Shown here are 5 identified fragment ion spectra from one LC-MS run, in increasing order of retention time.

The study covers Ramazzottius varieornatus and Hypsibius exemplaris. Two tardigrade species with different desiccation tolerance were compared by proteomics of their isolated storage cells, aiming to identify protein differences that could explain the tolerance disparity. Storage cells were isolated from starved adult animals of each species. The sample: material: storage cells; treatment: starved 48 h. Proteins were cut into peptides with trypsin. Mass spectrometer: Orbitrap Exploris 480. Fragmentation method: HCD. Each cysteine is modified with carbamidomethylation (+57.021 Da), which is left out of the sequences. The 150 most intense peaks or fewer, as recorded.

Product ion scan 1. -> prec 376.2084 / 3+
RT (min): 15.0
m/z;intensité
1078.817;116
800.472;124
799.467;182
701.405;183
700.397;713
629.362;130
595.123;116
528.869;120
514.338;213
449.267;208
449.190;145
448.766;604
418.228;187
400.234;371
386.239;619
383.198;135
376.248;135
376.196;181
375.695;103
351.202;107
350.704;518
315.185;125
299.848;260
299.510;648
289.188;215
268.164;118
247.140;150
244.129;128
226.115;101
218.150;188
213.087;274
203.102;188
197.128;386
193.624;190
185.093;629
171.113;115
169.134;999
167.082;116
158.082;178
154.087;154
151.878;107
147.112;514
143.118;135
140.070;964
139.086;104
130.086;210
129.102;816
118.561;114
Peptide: ETPVADKPAAK
Estimated probability: 0.99
Modified residues: none | Chemical formula: C49H83N13O17 | Error: +0.3 ppm | Intensity explained: 71% | Bond coverage: 9 of 10 | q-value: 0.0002 | Residues the ladder does not order: E1-T2
Assignments: {"129.10": "y1-H2O", "130.09": "y1-NH3", "143.12": "int(VA-CO)", "147.11": "y1", "169.13": "int(PV-CO)", "171.11": "int(VA)", "193.62": "y4²⁺", "197.13": "int(PV)", "203.10": "a2", "213.09": "b2-H2O", "218.15": "y2", "244.13": "int(DK)", "268.16": "int(PVA)", "289.19": "y3", "299.51": "y9³⁺", "299.85": "y9³⁺ 13C", "315.19": "y6²⁺", "350.70": "y7²⁺", "351.20": "y7²⁺ 13C", "386.24": "y4", "400.23": "y8²⁺", "448.77": "y9²⁺", "449.27": "y9²⁺ 13C", "514.34": "y5", "629.36": "y6", "700.40": "y7", "701.41": "y7 13C", "799.47": "y8", "800.47": "y8 13C"}

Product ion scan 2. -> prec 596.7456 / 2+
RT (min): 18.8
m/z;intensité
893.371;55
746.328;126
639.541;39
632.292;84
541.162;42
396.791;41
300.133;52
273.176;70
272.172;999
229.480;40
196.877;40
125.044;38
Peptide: NGQM(ox)NMNDPR
Estimated probability: 0.90
Modified residues: oxidation on M4 | Chemical formula: C44H73N17O18S2 | Error: +0.5 ppm | Intensity explained: 85% | Bond coverage: 4 of 9 | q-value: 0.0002 | Residues the ladder does not order: N1-Q3, M6-D8, P9-R10
Assignments: {"272.17": "y2", "273.18": "y2 13C", "300.13": "b3", "632.29": "y5", "746.33": "y6", "893.37": "y7"}

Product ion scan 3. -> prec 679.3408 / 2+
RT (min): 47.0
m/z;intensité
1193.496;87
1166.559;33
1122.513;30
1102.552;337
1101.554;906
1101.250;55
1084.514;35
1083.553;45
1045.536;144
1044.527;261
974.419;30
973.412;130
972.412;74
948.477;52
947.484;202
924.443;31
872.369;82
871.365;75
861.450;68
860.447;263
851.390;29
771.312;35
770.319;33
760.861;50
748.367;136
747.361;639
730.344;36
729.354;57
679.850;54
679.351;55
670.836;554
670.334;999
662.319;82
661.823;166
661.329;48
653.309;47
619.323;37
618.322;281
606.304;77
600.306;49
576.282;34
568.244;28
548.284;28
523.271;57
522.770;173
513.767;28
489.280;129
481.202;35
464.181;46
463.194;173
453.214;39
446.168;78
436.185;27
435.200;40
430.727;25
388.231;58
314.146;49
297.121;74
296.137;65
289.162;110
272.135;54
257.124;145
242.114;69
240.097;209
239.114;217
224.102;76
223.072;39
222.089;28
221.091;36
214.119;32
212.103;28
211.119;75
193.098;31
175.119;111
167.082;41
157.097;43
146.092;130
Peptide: QQGPSLEETVNR
Estimated probability: 0.99
Modified residues: none | Chemical formula: C55H92N18O22 | Error: +2.7 ppm | Intensity explained: 75% | Bond coverage: 10 of 11 | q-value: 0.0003 | Residues the ladder does not order: none
Assignments: {"175.12": "y1", "214.12": "int(VN)", "224.10": "int(GPS-H2O)", "239.11": "b2-H2O", "240.10": "b2-NH3", "242.11": "int(GPS)", "257.12": "b2", "272.14": "y2-NH3", "289.16": "y2", "296.14": "b3-H2O", "297.12": "b3-NH3", "314.15": "b3", "388.23": "y3", "430.73": "y7²⁺", "481.20": "b5-NH3", "489.28": "y4", "513.77": "y9-H2O²⁺", "522.77": "y9²⁺", "523.27": "y9²⁺ 13C", "600.31": "y5-H2O", "606.30": "y11-H2O²⁺", "618.32": "y5", "619.32": "y5 13C", "670.33": "parent-H2O²⁺", "670.84": "parent-H2O²⁺ 13C", "729.35": "y6-H2O", "730.34": "y6-NH3", "747.36": "y6", "748.37": "y6 13C", "851.39": "b8-H2O", "860.45": "y7", "861.45": "y7 13C", "947.48": "y8", "1044.53": "y9", "1045.54": "y9 13C", "1083.55": "y10-H2O", "1101.55": "y10", "1102.55": "y10 13C"}

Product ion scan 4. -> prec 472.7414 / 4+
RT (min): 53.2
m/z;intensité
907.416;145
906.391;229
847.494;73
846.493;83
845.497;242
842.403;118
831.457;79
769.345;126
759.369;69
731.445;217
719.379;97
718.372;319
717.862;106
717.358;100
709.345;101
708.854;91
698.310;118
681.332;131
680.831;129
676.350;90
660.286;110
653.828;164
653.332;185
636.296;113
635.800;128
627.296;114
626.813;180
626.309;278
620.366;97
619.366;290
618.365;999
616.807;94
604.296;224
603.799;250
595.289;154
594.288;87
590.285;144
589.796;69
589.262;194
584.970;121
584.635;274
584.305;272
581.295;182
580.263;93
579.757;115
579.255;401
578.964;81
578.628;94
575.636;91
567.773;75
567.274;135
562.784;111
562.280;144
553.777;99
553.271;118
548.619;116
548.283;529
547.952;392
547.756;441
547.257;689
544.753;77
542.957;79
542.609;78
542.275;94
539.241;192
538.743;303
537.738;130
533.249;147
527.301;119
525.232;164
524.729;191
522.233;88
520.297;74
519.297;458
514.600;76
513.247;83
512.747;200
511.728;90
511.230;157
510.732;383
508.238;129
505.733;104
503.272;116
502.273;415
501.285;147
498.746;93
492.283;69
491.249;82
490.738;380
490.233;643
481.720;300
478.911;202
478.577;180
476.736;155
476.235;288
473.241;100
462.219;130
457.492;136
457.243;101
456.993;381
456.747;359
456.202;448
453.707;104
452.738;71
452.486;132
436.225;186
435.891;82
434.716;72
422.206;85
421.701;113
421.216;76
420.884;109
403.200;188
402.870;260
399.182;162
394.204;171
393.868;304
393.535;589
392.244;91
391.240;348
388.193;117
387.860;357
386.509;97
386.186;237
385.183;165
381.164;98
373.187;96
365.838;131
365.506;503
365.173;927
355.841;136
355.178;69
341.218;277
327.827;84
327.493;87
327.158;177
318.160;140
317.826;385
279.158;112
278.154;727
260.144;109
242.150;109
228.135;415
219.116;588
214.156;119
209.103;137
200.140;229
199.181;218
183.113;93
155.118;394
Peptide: M(ox)VTDRTDAHNIVQIMK
Estimated probability: 0.99
Modified residues: oxidation on M1 | Chemical formula: C78H134N24O26S2 | Error: +1.2 ppm | Intensity explained: 29% | Bond coverage: 10 of 15 | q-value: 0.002 | Residues the ladder does not order: M1-V2, T3-D7
Assignments: {"183.11": "b2-CH4SO", "219.12": "a2", "260.14": "y2-H2O", "278.15": "y2", "279.16": "y2 13C", "341.22": "int(IVQ)", "373.19": "int(TDR)", "386.51": "b10³⁺", "391.24": "y3", "392.24": "y3 13C", "453.71": "b8²⁺", "501.29": "y4-H2O", "502.27": "y4-NH3", "503.27": "y4-NH3 13C", "519.30": "y4", "520.30": "y4 13C", "522.23": "b9²⁺", "527.30": "y9²⁺", "547.95": "y14³⁺", "548.28": "y14³⁺ 13C", "548.62": "y14³⁺ 13C2", "579.26": "b10²⁺", "579.76": "b10²⁺ 13C", "580.26": "b10²⁺ 13C2", "581.30": "b15³⁺", "618.37": "y5", "619.37": "y5 13C", "620.37": "y5 13C2", "627.30": "b11-NH3²⁺", "635.80": "b11²⁺", "636.30": "b11²⁺ 13C", "731.45": "y6", "842.40": "b8-CH4SO", "845.50": "y7", "846.49": "y7 13C", "847.49": "y7 13C2", "906.39": "b8"}

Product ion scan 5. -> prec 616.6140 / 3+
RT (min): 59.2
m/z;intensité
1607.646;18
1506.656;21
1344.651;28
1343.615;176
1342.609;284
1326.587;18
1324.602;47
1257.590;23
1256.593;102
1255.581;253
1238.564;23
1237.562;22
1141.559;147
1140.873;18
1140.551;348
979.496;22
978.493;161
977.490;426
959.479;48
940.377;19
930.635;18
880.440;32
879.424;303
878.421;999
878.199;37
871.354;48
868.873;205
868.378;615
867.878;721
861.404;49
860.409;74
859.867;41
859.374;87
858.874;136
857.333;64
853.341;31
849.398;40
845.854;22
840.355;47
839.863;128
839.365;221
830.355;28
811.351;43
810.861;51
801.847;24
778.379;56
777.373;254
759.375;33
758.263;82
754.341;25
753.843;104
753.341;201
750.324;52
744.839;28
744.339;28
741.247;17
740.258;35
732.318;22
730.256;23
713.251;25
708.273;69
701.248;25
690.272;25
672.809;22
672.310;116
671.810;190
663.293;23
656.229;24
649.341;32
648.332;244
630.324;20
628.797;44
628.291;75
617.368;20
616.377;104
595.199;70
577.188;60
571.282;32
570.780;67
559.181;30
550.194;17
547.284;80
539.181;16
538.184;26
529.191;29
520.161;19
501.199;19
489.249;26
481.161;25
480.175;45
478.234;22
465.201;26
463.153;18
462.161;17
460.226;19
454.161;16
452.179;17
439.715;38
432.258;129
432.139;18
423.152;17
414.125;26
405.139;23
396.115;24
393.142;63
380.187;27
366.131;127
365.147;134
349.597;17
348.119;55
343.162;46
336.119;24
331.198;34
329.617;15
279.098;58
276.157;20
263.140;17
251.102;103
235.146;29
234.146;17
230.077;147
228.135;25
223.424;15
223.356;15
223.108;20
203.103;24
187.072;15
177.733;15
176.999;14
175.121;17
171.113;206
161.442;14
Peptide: IGGDYSDYVTETDREK
Estimated probability: 0.99
Modified residues: none | Chemical formula: C78H118N20O32 | Error: -1.0 ppm | Intensity explained: 82% | Bond coverage: 14 of 15 | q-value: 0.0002 | Residues the ladder does not order: E15-K16
Assignments: {"171.11": "b2", "223.11": "int(YS-CO)", "228.14": "b3", "230.08": "int(GGD)", "235.15": "int(YV-CO)", "251.10": "int(YS)", "263.14": "int(YV)", "276.16": "y2", "279.10": "int(DY)", "336.12": "int(GDY)", "343.16": "b4", "348.12": "int(DYS-H2O)", "366.13": "int(DYS)", "380.19": "y6-H2O²⁺", "393.14": "int(GGDY)", "423.15": "int(GDYS)", "432.26": "y3", "439.72": "y7²⁺", "465.20": "int(SDYV)", "489.25": "y8²⁺", "529.19": "int(YSDY)", "547.28": "y4", "570.78": "y9²⁺", "571.28": "y9²⁺ 13C", "628.29": "y10²⁺", "628.80": "y10²⁺ 13C", "630.32": "y5-H2O", "648.33": "y5", "663.29": "y11-NH3²⁺", "671.81": "y11²⁺", "672.31": "y11²⁺ 13C", "672.81": "y11²⁺ 13C2", "690.27": "b7-H2O", "744.34": "y12-H2O²⁺", "744.84": "y12-H2O²⁺ 13C", "753.34": "y12²⁺", "753.84": "y12²⁺ 13C", "754.34": "y12²⁺ 13C2", "777.37": "y6", "778.38": "y6 13C", "801.85": "y13-H2O²⁺", "810.86": "y13²⁺", "830.36": "y14-H2O²⁺", "839.37": "y14²⁺", "839.86": "y14²⁺ 13C", "853.34": "b8-H2O", "858.87": "y15-H2O²⁺", "859.37": "y15-H2O²⁺ 13C", "860.41": "y7-H2O", "867.88": "y15²⁺", "868.38": "y15²⁺ 13C", "868.87": "y15²⁺ 13C2", "871.35": "b8", "878.42": "y7", "879.42": "y7 13C", "959.48": "y8-H2O", "977.49": "y8", "978.49": "y8 13C", "979.50": "y8 13C2", "1140.55": "y9", "1141.56": "y9 13C", "1237.56": "y10-H2O", "1238.56": "y10-NH3", "1255.58": "y10", "1256.59": "y10 13C", "1257.59": "y10 13C2", "1324.60": "y11-H2O", "1342.61": "y11", "1343.62": "y11 13C"}